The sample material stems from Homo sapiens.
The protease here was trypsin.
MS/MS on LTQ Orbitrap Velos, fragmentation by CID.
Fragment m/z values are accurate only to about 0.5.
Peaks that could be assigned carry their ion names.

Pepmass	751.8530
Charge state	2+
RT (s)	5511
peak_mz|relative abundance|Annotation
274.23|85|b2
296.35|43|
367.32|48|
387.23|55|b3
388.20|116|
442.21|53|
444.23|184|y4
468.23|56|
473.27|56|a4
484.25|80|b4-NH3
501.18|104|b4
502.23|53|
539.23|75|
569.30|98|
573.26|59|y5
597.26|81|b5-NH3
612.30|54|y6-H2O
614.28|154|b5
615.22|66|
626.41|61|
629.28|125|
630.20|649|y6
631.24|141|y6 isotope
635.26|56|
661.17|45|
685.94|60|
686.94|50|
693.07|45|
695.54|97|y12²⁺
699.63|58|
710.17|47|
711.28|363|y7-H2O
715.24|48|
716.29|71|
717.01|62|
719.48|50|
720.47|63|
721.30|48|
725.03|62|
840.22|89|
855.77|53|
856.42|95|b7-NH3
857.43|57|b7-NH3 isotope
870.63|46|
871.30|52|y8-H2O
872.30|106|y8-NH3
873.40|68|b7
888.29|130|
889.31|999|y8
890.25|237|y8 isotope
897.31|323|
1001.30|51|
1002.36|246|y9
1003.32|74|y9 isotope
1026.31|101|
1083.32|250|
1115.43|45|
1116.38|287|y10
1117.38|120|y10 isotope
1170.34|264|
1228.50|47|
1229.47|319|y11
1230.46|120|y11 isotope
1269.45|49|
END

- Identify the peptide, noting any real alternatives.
  LC[+57.0215]LNIC[+57.0215]VGESGDR[+10.0083] (99%)

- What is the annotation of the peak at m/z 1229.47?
  The peak at m/z 1229.47 is the ion y11, which here means the last 11 residues (LNICVGESGDR), charge 1+.